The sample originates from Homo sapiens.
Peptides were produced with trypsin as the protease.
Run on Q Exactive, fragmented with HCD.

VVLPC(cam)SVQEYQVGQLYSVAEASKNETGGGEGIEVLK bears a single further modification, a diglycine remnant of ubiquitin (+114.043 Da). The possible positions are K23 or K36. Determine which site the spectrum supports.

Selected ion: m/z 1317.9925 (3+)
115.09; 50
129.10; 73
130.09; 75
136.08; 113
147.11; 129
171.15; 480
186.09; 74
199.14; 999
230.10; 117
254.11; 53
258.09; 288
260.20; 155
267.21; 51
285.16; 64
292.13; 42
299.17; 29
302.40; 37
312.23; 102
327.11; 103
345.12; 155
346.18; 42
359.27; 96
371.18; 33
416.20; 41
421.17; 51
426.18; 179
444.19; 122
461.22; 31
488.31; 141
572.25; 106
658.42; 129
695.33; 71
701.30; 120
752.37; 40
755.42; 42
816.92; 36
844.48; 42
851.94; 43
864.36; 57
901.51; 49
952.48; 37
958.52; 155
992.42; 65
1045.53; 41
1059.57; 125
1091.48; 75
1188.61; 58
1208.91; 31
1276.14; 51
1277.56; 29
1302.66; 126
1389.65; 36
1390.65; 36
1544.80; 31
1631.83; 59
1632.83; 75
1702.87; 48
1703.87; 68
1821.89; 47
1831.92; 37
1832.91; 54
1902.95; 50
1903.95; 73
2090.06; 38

Compatible with y(1) at 147.11, y(2) at 260.20 and y(4) at 488.31: K23. Not compatible: K36. The residue carrying it is K23: VVLPC(cam)SVQEYQVGQLYSVAEASK(gg)NETGGGEGIEVLK.

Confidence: firm, 99%
Annotated peaks:
m/z 129.10: y(1)-H2O
m/z 130.09: y(1)-NH3
m/z 136.08: imm Y
m/z 147.11: y(1)
m/z 171.15: a(2)
m/z 186.09: int GQ
m/z 199.14: b(2)
m/z 230.10: int PC(cam)-CO
m/z 258.09: int PC(cam)
m/z 260.20: y(2)
m/z 285.16: int QVG
m/z 292.13: int YQ
m/z 299.17: int GQL
m/z 312.23: b(3)
m/z 327.11: int PC(cam)S-H2O
m/z 345.12: int PC(cam)S
m/z 359.27: y(3)
m/z 371.18: int LPC(cam)
m/z 421.17: int QEY
m/z 444.19: int PC(cam)SV
m/z 488.31: y(4)
m/z 572.25: int PC(cam)SVQ
m/z 658.42: y(6)
m/z 701.30: int PC(cam)SVQE
m/z 755.42: b(7)
m/z 844.48: y(8)
m/z 851.94: y(16) 2+
m/z 901.51: y(9)
m/z 958.52: y(10)
m/z 1059.57: y(11)
m/z 1188.61: y(12)
m/z 1302.66: y(13)
m/z 1544.80: y(14)
m/z 1631.83: y(15)
m/z 1632.83: y(15) iso1
m/z 1702.87: y(16)
m/z 1703.87: y(16) iso1
m/z 1831.92: y(17)
m/z 1832.91: y(17) iso1
m/z 1902.95: y(18)
m/z 1903.95: y(18) iso1